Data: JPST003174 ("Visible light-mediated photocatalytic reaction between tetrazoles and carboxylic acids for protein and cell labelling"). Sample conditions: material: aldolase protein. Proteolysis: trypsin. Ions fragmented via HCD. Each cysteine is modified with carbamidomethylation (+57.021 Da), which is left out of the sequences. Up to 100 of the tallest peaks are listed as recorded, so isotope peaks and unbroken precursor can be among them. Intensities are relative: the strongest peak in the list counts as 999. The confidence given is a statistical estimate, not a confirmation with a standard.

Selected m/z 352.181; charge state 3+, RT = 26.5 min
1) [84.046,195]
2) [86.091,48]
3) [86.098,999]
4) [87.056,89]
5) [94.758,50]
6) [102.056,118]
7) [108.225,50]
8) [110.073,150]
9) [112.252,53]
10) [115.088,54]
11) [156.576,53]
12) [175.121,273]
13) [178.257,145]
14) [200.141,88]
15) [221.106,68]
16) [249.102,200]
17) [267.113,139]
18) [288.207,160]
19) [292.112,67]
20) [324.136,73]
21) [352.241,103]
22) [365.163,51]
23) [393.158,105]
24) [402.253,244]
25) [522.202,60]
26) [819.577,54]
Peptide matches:
- EHGSELNLR [85%]
- HGESELNLR [15%]
Another sequence also explains some of the peaks.
Modifications: none
Formula: C43H71N15O16
Monoisotopic mass: 1053.5203 Da
Bonds covered: 5 of 8
From protein: Glucose-6-phosphate isomerase (GPI, Q9N1E2)
Residues: 19-27
Organism: Oryctolagus cuniculus
Order not shown by the fragments: E1-H2, S4-L6
Peak labels (top candidate): 175.12 (y1); 288.21 (y2); 402.25 (y3); 267.11 (b2); 324.14 (b3); 249.10 (b2-H2O); 393.16 (b4-H2O); 522.20 (b5-H2O); 102.06 (a1); 84.05 (imm(E-H2O)); 86.10 (imm(L/I)); 87.06 (imm(N)); 110.07 (imm(H))